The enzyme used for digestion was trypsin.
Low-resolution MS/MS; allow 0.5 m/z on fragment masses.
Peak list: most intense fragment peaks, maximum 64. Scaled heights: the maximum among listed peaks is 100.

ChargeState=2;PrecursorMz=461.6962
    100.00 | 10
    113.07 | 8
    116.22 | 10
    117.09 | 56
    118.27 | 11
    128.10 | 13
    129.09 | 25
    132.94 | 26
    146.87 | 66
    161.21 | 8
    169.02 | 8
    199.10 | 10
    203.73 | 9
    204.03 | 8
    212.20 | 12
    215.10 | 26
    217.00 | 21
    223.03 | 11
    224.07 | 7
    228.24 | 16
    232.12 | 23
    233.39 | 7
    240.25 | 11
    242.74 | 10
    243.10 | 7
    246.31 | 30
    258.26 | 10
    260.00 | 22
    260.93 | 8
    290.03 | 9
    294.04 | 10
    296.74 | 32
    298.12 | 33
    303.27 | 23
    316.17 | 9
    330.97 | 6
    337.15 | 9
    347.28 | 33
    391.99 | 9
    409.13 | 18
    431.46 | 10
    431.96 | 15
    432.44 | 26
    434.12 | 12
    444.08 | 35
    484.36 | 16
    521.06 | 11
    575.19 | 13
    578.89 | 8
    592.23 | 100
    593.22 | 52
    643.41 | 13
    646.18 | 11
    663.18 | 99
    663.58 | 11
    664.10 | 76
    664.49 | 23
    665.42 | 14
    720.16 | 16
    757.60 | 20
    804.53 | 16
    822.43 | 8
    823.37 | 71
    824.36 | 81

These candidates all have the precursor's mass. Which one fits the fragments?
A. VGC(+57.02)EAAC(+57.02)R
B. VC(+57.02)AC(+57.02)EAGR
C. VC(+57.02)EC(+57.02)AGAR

Result: B, VC(+57.02)AC(+57.02)EAGR. Count the b and y ions that match: 2 for A, 10 for B and 5 for C.

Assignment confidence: 0.99
Labelled peaks:
  215.10 y2-NH3+
  232.12 y2+ or a2+
  243.10 b2-NH3+
  260.00 b2+
  296.74 y5++
  303.27 y3+ or a3+
  330.97 b3+
  575.19 y5-NH3+
  592.23 y5+
  593.22 y5+ M+1
  663.18 y6+
  823.37 y7+